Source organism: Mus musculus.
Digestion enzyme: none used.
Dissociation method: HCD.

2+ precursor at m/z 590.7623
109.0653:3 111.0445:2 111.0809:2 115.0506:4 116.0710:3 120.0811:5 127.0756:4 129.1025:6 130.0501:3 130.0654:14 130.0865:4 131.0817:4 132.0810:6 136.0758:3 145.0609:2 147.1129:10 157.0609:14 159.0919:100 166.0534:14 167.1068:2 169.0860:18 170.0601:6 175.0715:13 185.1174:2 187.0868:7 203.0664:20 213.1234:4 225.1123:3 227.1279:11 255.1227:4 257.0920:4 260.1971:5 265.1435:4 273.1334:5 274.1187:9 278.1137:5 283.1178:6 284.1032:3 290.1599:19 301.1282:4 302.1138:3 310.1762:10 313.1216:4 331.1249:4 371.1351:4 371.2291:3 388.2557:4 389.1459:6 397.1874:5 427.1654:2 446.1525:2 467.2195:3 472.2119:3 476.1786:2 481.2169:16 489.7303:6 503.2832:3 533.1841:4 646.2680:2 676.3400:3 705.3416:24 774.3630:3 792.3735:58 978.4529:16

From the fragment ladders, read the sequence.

Given a precursor m/z of 590.7623 and a charge of 2+, the neutral mass equals 1179.510 Da.

y series, read from the C-terminus, beginning at water plus a proton (19.018):
y1 147.1129: +128.0951 = K
y2 260.1971: +113.0842 = L/I
y3 388.2557: +128.0586 = Q
y4 503.2832: +115.0275 = D
y6 705.3416: +202.0584 = tentatively A + M, or C + V, or D + S, order unknown
y7 792.3735: +87.0319 = S
y8 978.4529: +186.0794 = W
Subtracting the last y ion from MH+: 202.06 = tentatively A + M, or C + V, or D + S, order unknown

From the N-terminus, the b series, with one proton (1.007) as its origin:
b2 203.0664: +202.0591 = tentatively A + M, or C + V, or D + S, order unknown
b3 389.1459: +186.0795 = W
b4 476.1786: +87.0327 = S

Result: <202.0591>WS<202.0584>DQLK, incomplete where a mass is shown. L = Leu or Ile.

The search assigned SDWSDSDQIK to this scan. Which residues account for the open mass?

- SD: calculated 202.059, observed 202.0591
- DS: calculated 202.059, observed 202.0584
Total: 1179.504 Da calculated, 1179.510 Da from the precursor.

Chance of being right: 99%
Peak annotations:
129.1025: y1-18
130.0865: y1-17
147.1129: y1
159.0919: imm W
175.0715: a2
203.0664: b2
260.1971: y2
274.1187: WS internal
302.1138: DW internal
331.1249: SDQ internal
371.1351: b3-18
371.2291: y3-17
388.2557: y3
389.1459: b3
446.1525: DSDQ internal
476.1786: b4
481.2169: y8-17^2
489.7303: y8^2
503.2832: y4
705.3416: y6
774.3630: y7-18
792.3735: y7
978.4529: y8